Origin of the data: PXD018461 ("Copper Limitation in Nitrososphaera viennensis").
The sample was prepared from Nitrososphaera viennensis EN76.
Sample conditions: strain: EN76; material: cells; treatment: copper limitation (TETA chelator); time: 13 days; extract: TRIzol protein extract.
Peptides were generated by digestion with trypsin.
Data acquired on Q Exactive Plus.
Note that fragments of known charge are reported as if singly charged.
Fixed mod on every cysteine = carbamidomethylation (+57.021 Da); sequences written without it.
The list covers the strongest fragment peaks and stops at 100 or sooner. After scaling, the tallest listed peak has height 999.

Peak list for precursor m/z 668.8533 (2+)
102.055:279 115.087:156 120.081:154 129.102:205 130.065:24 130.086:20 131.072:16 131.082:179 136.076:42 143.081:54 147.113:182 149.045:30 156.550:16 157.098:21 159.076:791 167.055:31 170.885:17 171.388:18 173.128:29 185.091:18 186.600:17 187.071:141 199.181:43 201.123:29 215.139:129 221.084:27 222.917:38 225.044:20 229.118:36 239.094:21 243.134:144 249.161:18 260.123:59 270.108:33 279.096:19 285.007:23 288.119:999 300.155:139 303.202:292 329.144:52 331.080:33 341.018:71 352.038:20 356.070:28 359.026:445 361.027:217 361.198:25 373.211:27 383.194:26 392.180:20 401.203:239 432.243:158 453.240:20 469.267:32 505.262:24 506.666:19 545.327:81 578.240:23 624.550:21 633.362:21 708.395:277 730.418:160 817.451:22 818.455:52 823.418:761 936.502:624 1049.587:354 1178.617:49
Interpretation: TGELLDYLEGVK
Assignment confidence: 0.99
Other possibilities: none
Formula: C60H97N13O21 | Calculated monoisotopic mass: 1335.6922 Da | Error: -0.1 ppm | Matched intensity: 75% | Organism: Nitrososphaera viennensis | Order not fixed by the main ion series: T1-G2, G10-V11
Ion assignments: 147.11 (y1), 303.20 (y3), 432.24 (y4), 545.33 (y5), 708.40 (y6), 823.42 (y7), 936.50 (y8), 1049.59 (y9), 159.08 (b2), 288.12 (b3), 401.20 (b4), 129.10 (y1-H2O), 130.09 (y1-NH3), 270.11 (b3-H2O), 383.19 (b4-H2O), 131.08 (a2), 260.12 (a3), 373.21 (a4), 157.10 (int. GV), 187.07 (int. GE), 201.12 (int. LD-CO), 215.14 (int. EL-CO), 229.12 (int. LD), 243.13 (int. EL), 279.10 (int. DY), 300.16 (int. GEL), 392.18 (int. LDY), 505.26 (int. LLDY), 102.06 (immonium E), 136.08 (immonium Y)